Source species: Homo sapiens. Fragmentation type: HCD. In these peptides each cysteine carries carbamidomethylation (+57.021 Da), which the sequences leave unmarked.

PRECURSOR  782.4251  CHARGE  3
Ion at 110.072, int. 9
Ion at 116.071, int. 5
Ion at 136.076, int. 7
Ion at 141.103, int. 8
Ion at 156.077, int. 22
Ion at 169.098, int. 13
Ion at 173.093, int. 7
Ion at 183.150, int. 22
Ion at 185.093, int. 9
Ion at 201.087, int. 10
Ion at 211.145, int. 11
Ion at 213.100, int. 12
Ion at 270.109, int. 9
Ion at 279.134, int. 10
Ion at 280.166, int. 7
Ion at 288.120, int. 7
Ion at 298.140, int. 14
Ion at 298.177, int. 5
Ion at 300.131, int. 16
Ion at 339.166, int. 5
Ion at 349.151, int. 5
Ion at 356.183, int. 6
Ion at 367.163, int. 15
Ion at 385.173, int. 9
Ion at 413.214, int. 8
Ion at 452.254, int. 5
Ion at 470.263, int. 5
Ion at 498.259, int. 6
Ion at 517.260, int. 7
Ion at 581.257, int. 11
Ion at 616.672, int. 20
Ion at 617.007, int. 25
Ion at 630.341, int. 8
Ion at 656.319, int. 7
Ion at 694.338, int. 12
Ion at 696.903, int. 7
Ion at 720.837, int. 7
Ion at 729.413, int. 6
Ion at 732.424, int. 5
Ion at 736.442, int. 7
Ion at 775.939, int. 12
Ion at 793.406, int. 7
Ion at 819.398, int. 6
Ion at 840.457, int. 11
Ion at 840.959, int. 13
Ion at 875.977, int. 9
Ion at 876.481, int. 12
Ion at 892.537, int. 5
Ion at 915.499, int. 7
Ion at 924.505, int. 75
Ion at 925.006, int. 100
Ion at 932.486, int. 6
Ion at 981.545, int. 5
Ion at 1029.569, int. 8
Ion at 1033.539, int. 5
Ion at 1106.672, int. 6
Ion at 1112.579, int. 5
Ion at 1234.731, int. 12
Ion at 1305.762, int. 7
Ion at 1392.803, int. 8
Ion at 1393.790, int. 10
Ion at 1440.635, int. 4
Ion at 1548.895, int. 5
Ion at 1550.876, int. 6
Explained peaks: 156.077 y1, 213.100 y2, 300.131 y3, 413.214 y4, 736.442 y7, 892.537 y8, 1106.672 y10, 1234.731 y12, 1305.762 y13, 1392.803 y14, 696.903 y14^2, 732.424 y15^2, 1550.876 y16, 775.939 y16^2, 840.457 y17^2, 875.977 y18^2, 924.505 y19^2, 1029.569 y21^2, 201.087 b2, 288.120 b3, 385.173 b4, 498.259 b5, 915.499 y19-H2O^2, 270.109 b3-H2O, 367.163 b4-H2O, 173.093 a2, 470.263 a5, 141.103 int(PA-CO), 169.098 int(PA), 183.150 int(PL-CO), 185.093 int(SP), 211.145 int(PL), 280.166 int(SPL-H2O), 298.140 int(PAE), 298.177 int(SPL), 110.072 imm H, 840.959 y17^2 iso1, 876.481 y18^2 iso1, 925.006 y19^2 iso1
Peptide matches:
1. EASPLPAESASAGATLRPLLLSGH [near certain, 99%]
Modified residues: none
Theoretical neutral mass: 2344.2387 Da
Precursor error: +6.3 ppm
Share of listed intensity explained: 73%
Source protein: Homeobox protein MSX-2 (MSX2, P35548)
Location: 61-84
Organism: Homo sapiens
Order taken from the database: E1-A2, G13-A14, T15-L16, P18-L20